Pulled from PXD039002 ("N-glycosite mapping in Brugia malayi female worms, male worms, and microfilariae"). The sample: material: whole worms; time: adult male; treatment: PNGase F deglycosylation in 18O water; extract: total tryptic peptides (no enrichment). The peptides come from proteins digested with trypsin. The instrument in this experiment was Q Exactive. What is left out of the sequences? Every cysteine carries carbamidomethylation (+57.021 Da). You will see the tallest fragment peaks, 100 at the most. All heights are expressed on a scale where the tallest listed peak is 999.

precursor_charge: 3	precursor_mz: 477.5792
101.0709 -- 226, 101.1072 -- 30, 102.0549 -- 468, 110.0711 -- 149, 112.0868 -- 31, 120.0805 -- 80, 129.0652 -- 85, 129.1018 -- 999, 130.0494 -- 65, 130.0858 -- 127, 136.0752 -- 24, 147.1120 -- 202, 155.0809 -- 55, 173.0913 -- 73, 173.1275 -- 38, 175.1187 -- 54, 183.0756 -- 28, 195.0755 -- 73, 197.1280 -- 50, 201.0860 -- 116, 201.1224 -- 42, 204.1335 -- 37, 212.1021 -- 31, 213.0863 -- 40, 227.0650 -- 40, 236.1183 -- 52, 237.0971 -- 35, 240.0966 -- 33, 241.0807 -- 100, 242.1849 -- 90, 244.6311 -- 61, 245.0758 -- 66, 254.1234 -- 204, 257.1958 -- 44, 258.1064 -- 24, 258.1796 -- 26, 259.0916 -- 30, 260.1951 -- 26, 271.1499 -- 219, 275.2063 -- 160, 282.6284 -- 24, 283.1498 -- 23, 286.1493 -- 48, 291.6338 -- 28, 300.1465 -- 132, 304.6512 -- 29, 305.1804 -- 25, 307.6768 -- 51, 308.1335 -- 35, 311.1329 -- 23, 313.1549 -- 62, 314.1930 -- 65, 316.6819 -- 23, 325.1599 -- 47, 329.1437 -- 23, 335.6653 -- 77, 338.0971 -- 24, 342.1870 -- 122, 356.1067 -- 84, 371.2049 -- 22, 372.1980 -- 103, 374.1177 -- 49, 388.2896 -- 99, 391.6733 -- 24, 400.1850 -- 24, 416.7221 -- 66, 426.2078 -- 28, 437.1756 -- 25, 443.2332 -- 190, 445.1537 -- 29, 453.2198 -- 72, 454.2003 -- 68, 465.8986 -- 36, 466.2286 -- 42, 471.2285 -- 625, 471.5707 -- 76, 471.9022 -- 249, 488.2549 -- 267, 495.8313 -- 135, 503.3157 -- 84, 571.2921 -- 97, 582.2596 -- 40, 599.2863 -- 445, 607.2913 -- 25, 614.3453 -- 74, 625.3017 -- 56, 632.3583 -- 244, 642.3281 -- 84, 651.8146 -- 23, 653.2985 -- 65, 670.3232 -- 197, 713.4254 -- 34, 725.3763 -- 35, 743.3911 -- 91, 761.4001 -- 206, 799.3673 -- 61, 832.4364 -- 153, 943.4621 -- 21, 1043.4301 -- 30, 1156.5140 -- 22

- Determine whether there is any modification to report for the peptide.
  No, nothing to report.

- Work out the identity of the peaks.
  y_1 (147.11); y_2 (275.21); y_3 (388.29); y_4 (503.32); y_5 (632.36); y_5(2+) (316.68); y_6 (761.40); y_7 (832.44); y_7(2+) (416.72); b_2 (271.15); b_3 (342.19); b_4 (471.23); b_4(2+) (236.12); b_5 (599.29); b_5(2+) (300.15); b_6 (670.32); b_6(2+) (335.67); b_7 (799.37); b_7(2+) (400.19); b_9 (1043.43); b_10 (1156.51); y_1-18 (129.10); y_1-17 (130.09); y_2-18 (257.20); y_2-17 (258.18); y_5-18 (614.35); y_5-18(2+) (307.68); y_6-18 (743.39); y_6-18(2+) (372.20); y_8-17 (943.46); b_2-17 (254.12); b_3-17 (325.16); b_4-18 (453.22); b_4-17 (454.20); b_5-17 (582.26); b_5-17(2+) (291.63); b_6-17 (653.30); b_7-17(2+) (391.67); a_3 (314.19); a_4 (443.23); a_5 (571.29); a_6 (642.33); parent-18(3+) (471.57); parent-17(3+) (471.90); AE-28 internal (173.09); AE-18 internal (183.08); AE internal (201.09); ED-18 internal (227.07); EQ-18 internal (240.10); EE-18 internal (241.08); LK internal (242.18); ED internal (245.08); EQ internal (258.11); EE internal (259.09); AEQ-18 internal (311.13); AEQ internal (329.14); EED-18 internal (356.11); EED internal (374.12); AEED internal (445.15); imm(Q) (101.07); imm(K) (101.11); imm(E) (102.05); imm(R-17) (112.09)

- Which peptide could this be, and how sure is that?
  NRAEQAEEDLKK (99%)